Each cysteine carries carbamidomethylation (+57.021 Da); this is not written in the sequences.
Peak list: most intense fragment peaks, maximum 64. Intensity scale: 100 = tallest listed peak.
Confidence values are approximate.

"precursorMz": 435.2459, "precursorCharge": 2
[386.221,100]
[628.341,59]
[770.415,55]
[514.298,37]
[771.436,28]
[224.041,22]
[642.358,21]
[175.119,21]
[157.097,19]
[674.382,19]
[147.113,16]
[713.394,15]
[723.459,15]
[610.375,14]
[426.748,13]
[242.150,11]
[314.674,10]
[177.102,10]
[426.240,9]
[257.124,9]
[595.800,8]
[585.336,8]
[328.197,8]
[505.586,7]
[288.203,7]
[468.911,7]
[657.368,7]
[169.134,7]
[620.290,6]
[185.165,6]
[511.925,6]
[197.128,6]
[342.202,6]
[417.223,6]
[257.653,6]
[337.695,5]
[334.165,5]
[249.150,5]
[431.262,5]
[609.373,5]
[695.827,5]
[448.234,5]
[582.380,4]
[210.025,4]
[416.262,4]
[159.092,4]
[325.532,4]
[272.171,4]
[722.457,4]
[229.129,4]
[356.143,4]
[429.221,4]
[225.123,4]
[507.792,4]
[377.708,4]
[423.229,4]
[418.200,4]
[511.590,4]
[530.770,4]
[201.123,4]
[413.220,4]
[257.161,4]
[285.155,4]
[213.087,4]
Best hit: VGAGAPELR
Conf.: firm
Chemical formula: C37H64N12O12
Matched intensity: 29%
Bonds covered: 7 of 8
Species: Toxoplasma gondii
Neutral mass: 868.477 Da
Interpreted peaks: {"y1": 175.119, "y2": 288.203, "y4": 514.298, "y4++": 257.653, "y5": 585.336, "y6": 642.358, "y7": 713.394, "y8": 770.415, "b2": 157.097, "b4": 285.155, "a4": 257.161, "p-H2O++": 426.240, "GAGA internal": 257.124}

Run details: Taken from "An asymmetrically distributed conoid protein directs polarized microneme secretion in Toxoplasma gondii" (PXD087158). Derived from Toxoplasma gondii ME49. Conditions of this sample: extract: streptavidin enrichment of biotinylated proteins, in-gel tryptic digest. The proteins underwent trypsin digestion.